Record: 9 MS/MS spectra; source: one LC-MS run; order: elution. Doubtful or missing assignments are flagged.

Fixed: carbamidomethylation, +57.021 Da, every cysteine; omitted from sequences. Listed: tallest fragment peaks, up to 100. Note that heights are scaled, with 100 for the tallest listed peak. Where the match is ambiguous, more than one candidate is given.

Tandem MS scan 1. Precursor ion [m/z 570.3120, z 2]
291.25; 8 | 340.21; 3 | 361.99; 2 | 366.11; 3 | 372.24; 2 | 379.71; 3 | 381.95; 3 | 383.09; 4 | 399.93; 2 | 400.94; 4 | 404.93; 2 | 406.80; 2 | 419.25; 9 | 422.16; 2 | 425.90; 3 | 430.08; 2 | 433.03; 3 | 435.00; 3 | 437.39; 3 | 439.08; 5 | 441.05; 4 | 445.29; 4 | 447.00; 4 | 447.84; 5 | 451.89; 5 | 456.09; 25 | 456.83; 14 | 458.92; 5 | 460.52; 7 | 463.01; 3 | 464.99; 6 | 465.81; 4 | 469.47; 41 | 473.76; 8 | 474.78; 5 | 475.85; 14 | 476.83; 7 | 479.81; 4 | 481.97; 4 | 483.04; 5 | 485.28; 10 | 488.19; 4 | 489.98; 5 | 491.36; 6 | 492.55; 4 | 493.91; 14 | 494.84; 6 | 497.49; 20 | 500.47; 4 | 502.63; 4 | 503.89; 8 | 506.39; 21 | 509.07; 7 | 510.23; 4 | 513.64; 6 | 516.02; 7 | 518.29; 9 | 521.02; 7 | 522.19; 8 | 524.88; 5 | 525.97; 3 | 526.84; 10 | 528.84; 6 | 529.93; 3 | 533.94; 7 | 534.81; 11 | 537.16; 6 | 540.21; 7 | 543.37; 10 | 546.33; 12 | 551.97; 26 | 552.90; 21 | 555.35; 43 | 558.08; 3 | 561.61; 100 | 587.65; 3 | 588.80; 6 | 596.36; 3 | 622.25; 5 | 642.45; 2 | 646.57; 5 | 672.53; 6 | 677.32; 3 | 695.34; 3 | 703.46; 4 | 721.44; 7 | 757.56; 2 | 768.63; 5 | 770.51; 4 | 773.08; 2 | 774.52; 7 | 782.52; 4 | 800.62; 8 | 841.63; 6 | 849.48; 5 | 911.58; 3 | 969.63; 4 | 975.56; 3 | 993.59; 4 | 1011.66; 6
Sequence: not identified

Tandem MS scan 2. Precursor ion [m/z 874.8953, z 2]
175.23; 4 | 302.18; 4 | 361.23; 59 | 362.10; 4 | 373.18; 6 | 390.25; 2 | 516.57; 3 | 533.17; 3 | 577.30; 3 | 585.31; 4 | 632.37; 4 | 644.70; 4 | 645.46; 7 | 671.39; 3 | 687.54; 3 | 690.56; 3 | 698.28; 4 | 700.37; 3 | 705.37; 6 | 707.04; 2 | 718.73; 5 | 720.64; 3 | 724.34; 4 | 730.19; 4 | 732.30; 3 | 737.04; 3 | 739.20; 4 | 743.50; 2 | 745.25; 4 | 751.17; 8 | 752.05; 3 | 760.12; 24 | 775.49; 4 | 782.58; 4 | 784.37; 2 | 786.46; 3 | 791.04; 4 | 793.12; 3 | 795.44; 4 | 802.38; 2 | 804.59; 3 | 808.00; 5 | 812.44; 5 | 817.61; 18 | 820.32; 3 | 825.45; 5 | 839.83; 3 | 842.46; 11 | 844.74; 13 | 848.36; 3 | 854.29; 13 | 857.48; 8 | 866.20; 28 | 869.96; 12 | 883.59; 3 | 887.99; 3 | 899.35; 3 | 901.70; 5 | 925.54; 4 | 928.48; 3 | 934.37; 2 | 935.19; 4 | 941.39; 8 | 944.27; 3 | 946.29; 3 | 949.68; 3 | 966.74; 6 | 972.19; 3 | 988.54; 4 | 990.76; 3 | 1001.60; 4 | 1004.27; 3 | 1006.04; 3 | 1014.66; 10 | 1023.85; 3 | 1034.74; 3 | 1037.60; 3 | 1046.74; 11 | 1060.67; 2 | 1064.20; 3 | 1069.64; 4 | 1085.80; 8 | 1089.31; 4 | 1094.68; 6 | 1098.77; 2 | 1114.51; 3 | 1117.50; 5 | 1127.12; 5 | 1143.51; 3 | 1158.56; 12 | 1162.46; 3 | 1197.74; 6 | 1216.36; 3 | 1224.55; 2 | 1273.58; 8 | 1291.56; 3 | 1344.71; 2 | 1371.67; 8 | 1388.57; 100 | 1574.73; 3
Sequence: DDTEKENREVGDWR
Probability: 0.95
Mods: none
Matched intensity: 45%
Species: Pogona vitticeps
Peak labels: 175.23 y1, 361.23 y2, 362.10 y2 M+1, 533.17 y4, 632.37 y5, 751.17 y12-H2O(2+), 760.12 y12(2+), 817.61 y13(2+), 866.20 prec-H2O(2+), 988.54 b8, 1014.66 y8-NH3, 1117.50 b9, 1143.51 y9-NH3, 1273.58 b11, 1371.67 b12-NH3, 1388.57 b12, 1574.73 b13

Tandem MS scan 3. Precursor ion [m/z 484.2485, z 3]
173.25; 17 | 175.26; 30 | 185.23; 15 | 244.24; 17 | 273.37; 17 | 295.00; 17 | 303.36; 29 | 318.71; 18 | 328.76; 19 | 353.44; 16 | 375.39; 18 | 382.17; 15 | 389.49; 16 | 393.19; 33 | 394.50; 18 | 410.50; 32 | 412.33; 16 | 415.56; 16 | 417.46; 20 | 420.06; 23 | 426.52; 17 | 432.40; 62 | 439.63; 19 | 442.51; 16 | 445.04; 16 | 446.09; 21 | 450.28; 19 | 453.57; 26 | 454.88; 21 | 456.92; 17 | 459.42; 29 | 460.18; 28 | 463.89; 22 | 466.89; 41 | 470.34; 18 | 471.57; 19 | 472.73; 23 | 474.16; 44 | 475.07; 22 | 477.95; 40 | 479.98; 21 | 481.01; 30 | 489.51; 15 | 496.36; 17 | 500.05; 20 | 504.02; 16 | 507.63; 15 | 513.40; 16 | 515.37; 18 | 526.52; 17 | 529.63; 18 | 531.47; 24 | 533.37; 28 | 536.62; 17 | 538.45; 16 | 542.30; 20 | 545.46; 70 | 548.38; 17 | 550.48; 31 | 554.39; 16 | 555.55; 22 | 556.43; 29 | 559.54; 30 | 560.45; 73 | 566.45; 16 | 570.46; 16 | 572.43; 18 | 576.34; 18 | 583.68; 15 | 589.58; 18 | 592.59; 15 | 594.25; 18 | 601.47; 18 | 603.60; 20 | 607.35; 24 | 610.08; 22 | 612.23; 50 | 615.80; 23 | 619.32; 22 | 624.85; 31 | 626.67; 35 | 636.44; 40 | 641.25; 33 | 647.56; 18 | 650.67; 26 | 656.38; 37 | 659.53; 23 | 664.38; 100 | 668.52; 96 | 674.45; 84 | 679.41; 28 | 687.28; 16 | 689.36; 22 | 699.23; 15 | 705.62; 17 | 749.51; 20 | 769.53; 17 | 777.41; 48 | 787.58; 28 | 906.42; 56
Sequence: no peptide assigned

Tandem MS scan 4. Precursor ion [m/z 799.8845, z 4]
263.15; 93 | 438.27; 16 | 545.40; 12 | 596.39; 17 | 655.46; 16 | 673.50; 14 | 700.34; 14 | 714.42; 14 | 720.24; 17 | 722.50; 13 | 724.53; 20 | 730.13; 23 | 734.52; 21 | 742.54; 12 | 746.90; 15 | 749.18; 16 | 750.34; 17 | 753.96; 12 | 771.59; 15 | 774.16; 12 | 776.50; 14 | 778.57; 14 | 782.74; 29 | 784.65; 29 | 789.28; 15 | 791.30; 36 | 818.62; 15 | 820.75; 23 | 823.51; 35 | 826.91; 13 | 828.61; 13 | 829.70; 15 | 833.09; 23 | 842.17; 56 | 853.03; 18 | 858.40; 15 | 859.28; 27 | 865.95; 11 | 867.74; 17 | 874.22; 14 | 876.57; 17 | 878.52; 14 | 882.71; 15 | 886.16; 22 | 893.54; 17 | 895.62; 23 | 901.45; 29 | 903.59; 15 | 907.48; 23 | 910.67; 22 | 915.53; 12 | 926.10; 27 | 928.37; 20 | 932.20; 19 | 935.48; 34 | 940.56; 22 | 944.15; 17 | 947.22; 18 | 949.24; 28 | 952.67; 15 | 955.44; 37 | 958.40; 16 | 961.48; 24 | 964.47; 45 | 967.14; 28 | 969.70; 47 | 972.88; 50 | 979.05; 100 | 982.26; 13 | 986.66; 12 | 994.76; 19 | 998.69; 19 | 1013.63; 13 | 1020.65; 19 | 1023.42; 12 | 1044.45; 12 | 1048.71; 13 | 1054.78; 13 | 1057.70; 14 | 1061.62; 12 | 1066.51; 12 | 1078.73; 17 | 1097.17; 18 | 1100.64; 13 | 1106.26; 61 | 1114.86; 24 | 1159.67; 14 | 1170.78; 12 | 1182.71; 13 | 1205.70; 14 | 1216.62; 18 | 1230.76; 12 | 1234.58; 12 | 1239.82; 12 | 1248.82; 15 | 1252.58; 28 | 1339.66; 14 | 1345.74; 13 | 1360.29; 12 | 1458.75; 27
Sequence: SKVVGSRDNGTDELHSPSATGDKPPQDSAPF
Probability: 0.99
Mods: none
Matched intensity: 26%
Species: Pogona vitticeps
Peak labels: 263.15 y2, 673.50 b13(2+), 714.42 b7, 730.13 b14(2+), 842.17 b16(2+), 858.40 y8, 955.44 b28(3+), 969.70 b19(2+), 979.05 b29(3+), 986.66 y9, 1048.71 y20(2+) or b21(2+), 1106.26 b22(2+), 1216.62 b12, 1345.74 b13, 1458.75 b14

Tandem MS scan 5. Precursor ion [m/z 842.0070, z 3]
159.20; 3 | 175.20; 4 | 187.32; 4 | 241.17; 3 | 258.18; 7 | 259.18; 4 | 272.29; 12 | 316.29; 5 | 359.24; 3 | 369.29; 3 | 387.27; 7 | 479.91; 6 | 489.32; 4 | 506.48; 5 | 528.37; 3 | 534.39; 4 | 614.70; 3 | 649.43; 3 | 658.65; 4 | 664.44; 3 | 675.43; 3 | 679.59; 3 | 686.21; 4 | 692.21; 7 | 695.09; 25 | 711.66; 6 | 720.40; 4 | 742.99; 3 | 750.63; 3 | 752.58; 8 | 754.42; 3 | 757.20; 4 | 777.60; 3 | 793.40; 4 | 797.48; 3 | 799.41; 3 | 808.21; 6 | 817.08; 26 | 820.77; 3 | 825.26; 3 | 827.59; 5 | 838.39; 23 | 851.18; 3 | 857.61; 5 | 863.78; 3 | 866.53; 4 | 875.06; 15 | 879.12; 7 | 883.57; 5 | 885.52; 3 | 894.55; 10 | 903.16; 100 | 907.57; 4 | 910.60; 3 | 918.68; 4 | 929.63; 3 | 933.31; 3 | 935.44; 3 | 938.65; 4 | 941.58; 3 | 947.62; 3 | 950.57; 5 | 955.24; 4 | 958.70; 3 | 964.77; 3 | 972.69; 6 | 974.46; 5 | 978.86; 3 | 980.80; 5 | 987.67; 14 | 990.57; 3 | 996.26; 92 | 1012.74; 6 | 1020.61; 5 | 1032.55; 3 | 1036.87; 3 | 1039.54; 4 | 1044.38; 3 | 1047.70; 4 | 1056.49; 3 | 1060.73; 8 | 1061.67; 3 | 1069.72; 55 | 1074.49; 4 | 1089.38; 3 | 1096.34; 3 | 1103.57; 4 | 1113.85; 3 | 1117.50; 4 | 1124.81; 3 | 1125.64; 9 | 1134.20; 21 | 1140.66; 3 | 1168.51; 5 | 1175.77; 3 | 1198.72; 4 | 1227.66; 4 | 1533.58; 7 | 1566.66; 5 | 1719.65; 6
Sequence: unassigned

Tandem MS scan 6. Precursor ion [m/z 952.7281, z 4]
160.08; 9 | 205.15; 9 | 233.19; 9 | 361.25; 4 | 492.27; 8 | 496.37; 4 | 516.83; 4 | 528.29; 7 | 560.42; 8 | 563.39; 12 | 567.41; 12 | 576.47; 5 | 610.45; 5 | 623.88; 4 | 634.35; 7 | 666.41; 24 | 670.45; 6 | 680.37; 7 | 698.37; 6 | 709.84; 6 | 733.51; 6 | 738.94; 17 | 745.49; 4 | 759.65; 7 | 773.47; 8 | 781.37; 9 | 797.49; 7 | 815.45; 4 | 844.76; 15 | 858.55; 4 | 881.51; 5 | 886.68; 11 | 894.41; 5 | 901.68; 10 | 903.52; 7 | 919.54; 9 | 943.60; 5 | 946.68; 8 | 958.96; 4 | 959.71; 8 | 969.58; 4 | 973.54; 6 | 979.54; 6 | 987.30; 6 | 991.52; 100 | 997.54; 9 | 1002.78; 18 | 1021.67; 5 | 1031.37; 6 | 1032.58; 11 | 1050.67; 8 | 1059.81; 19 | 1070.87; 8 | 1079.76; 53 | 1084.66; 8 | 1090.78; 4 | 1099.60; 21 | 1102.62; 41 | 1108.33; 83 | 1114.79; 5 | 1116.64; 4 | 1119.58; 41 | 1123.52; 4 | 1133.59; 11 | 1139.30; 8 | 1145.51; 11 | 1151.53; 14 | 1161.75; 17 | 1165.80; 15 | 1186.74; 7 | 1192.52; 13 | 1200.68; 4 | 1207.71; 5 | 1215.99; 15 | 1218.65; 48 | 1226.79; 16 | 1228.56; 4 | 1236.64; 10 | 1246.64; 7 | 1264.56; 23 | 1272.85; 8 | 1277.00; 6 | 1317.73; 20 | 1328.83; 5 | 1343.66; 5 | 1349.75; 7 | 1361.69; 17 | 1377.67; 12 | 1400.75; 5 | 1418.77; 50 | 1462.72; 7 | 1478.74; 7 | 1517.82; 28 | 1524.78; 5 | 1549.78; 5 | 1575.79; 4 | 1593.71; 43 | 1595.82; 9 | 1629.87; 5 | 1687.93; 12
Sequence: MTSGDPTGRFTILTDPNSNDGLVTVVKPIDFETNR
Probability: 0.99
Mods: none
Matched intensity: 60%
Species: Pogona vitticeps
Peak labels: 205.15 a2, 233.19 b2, 492.27 b5, 496.37 y8(2+), 560.42 y9(2+), 666.41 y5, 781.37 y6, 797.49 b15(2+), 844.76 y15(2+), 886.68 y24(3+), 894.41 y7, 946.68 b18(2+), 958.96 y17(2+), 973.54 y8-H2O, 991.52 y8, 1002.78 y18(2+), 1050.67 y19-H2O(2+), 1059.81 y19(2+), 1102.62 y9-NH3, 1108.33 y20(2+), 1119.58 y9, 1123.52 a11, 1133.59 b11-H2O, 1151.53 b11, 1165.80 y21(2+), 1200.68 y10-H2O, 1215.99 y22(2+), 1218.65 y10, 1236.64 a12, 1264.56 b12, 1272.85 y23(2+), 1317.73 y11, 1377.67 b13, 1418.77 y12, 1478.74 b14, 1517.82 y13, 1575.79 b15-H2O, 1593.71 b15, 1687.93 y15

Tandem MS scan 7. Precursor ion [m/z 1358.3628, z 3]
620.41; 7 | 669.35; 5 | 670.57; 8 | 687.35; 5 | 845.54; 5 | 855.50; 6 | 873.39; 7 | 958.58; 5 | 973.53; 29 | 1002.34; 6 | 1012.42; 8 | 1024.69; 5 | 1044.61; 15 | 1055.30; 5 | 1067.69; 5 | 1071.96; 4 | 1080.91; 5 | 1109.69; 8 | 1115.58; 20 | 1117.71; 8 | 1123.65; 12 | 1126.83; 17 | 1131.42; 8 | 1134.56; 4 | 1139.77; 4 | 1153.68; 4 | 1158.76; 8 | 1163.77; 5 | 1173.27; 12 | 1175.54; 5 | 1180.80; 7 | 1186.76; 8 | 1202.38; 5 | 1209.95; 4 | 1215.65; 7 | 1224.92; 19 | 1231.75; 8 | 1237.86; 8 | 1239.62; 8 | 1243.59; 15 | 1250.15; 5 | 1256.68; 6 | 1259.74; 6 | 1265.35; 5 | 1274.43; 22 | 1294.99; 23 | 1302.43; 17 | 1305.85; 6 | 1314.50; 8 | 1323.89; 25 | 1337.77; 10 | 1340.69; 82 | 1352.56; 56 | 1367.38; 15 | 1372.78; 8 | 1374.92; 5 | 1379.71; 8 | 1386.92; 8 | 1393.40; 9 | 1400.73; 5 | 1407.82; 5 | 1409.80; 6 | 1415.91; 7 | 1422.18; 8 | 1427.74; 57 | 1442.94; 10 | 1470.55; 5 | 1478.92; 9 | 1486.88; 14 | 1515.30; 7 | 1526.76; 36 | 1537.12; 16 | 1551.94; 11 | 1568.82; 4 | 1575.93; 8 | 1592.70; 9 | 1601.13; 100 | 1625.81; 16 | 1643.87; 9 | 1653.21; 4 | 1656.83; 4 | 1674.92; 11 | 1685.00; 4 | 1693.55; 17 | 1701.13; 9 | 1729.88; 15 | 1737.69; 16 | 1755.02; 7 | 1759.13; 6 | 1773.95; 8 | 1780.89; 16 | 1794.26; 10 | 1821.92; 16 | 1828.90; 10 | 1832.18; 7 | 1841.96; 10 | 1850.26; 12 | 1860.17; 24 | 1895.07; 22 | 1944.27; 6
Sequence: WPAGTSSWPGYVRPLVSPSPEPVVVSPGAAAPAANPAYNR
Probability: 0.99
Mods: none
Matched intensity: 55%
Species: Pogona vitticeps
Peak labels: 620.41 y5, 669.35 b7-H2O, 687.35 b7, 873.39 b8, 973.53 y9, 1024.69 y21(2+), 1044.61 y10, 1115.58 y11, 1117.71 b21-H2O(2+), 1126.83 b21(2+), 1158.76 y34(3+), 1186.76 y12, 1224.92 b23(2+), 1243.59 y13, 1274.43 b24(2+), 1323.89 b25(2+), 1340.69 y14, 1352.56 prec-H2O(3+), 1367.38 b26(2+), 1409.80 y15-H2O, 1415.91 b27(2+), 1427.74 y15, 1526.76 y16, 1601.13 y32(2+), 1625.81 y17, 1737.69 y34(2+), 1755.02 b16, 1780.89 y35(2+), 1821.92 y19, 1841.96 b17, 1860.17 y37(2+)

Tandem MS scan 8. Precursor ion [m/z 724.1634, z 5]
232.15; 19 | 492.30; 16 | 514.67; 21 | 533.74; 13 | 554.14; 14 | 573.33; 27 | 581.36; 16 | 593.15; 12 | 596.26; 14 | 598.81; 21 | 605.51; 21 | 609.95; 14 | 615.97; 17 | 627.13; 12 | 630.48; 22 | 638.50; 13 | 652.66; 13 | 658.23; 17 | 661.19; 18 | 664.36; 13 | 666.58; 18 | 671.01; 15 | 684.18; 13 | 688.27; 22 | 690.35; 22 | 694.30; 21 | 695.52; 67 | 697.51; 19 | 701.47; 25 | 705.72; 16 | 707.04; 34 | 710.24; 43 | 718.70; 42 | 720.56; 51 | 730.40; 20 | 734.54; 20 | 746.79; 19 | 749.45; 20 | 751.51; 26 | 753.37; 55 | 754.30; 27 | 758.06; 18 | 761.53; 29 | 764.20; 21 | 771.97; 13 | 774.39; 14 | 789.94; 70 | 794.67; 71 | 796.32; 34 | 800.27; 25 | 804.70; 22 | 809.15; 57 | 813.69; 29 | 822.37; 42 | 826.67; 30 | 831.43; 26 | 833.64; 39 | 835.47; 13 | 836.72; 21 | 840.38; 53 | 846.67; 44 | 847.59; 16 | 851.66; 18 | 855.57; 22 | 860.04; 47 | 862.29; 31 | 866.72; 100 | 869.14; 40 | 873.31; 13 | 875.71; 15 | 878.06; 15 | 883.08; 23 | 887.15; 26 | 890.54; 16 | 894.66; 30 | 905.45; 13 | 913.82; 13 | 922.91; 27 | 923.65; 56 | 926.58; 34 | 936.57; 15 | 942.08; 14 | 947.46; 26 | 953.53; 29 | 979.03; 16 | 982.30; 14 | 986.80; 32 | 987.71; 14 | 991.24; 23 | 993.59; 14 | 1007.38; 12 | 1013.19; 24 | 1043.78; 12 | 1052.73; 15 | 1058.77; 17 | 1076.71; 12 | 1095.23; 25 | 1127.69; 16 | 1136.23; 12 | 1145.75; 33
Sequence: ACVIHGSDLKDMTSEQLDDILRFHTEIVFAR
Probability: 0.99
Mods: only the fixed ones
Matched intensity: 27%
Species: Pogona vitticeps
Peak labels: 232.15 b2, 492.30 y4, 581.36 b5, 598.81 b11(2+), 605.51 y5, 638.50 b6 or y10(2+), 664.36 b12(2+), 720.56 prec-H2O(5+), 734.54 y6, 809.15 y13(2+), 833.64 b22(3+), 835.47 y7, 840.38 b8, 866.72 y14(2+), 887.15 b16(2+), 922.91 y15(2+), 926.58 y23(3+), 953.53 b9, 986.80 y16(2+), 1058.77 b19(2+) or y27(3+), 1095.23 y18(2+), 1145.75 y19(2+)

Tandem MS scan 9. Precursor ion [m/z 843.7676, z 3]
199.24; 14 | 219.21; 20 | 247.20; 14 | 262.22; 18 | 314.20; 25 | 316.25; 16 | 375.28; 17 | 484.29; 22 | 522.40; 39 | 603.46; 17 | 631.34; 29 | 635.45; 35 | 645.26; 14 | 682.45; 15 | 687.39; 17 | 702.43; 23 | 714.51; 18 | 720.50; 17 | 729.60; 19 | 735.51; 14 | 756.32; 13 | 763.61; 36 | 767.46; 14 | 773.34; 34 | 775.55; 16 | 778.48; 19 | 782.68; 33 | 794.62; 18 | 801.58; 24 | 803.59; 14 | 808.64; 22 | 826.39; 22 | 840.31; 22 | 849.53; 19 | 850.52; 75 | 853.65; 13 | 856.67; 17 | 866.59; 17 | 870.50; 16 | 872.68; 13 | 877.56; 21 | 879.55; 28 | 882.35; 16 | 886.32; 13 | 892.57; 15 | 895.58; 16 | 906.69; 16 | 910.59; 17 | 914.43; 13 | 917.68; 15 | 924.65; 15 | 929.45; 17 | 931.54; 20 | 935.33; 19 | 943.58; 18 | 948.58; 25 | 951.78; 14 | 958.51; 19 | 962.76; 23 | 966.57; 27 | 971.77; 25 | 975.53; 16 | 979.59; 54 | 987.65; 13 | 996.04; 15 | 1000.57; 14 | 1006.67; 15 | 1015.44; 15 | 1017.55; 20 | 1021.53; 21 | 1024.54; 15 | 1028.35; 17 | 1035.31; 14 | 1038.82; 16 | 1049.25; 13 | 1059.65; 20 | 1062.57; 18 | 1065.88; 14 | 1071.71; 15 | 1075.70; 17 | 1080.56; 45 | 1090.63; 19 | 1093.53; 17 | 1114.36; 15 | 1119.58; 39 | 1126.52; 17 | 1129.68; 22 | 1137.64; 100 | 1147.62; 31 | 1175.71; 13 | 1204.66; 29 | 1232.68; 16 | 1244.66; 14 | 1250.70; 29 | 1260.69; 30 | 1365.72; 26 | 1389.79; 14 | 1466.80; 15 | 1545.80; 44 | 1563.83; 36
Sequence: FVSVSDLFAPTDLGTESQIFISR
Probability: 0.99
Mods: none
Matched intensity: 33%
Species: Pogona vitticeps
Peak labels: 219.21 a2, 247.20 b2, 262.22 y2, 316.25 b3-H2O, 375.28 y3, 522.40 y4, 635.45 y5, 763.61 y6, 782.68 y14(2+), 850.52 y7, 895.58 b8, 966.57 b9, 979.59 y8, 1049.25 y19(2+), 1062.57 y9-H2O, 1080.56 y9, 1119.58 y10-H2O, 1137.64 y10, 1250.70 y11, 1365.72 y12, 1466.80 y13, 1563.83 y14

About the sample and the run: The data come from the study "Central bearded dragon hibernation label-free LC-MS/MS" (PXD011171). Biological source: Pogona vitticeps. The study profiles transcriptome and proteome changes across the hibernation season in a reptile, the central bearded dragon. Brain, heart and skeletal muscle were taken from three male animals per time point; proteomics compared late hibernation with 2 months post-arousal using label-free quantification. Digested with trypsin. Source instrument: Orbitrap Fusion Lumos. Expect fragment mass errors of up to 0.5 m/z.